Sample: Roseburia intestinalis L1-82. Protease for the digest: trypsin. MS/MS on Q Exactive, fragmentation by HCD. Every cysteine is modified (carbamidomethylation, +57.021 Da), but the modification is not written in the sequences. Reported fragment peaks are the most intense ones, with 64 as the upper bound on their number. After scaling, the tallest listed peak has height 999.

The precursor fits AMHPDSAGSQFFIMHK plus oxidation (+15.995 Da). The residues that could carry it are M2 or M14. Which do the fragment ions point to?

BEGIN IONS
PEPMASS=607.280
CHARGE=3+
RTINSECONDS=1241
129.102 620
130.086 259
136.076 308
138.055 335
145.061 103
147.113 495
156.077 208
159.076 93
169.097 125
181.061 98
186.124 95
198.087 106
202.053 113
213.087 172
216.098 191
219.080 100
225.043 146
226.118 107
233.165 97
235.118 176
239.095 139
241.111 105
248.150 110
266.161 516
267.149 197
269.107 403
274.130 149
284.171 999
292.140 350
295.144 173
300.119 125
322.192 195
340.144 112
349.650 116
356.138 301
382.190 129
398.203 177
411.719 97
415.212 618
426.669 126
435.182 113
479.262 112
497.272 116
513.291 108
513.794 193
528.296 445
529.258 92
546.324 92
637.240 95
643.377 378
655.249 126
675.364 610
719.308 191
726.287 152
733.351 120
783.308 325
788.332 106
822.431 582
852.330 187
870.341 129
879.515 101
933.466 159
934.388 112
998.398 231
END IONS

Judged by y3 at 415.212, y5 at 675.364 and y6 at 822.431, the fit is to M2 and not to M14. The peptide is AM[+15.9949]HPDSAGSQFFIMHK, with the modification on M2.

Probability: 99%
Annotated peaks: 147.113: y1; 284.171: y2; 415.212: y3; 528.296: y4; 675.364: y5; 822.431: y6; 411.719: y6++; 219.080: b2; 356.138: b3; 655.249: b6; 726.287: b7; 783.308: b8; 870.341: b9; 998.398: b10; 129.102: y1-H2O; 130.086: y1-NH3; 266.161: y2-H2O; 933.466: y7-NH3; 292.140: b3-CH4SO; 435.182: b4-H2O; 637.240: b6-H2O; 719.308: b8-CH4SO; 852.330: b9-H2O; 426.669: b9-H2O++; 145.061: internal GS; 159.076: internal SA; 198.087: internal SQ-H2O; 213.087: internal PD; 216.098: internal SQ; 235.118: internal HP; 241.111: internal MH-CO; 267.149: internal FF-CO; 269.107: internal MH; 295.144: internal FF; 300.119: internal PDS; 382.190: internal IMH; 529.258: internal FIMH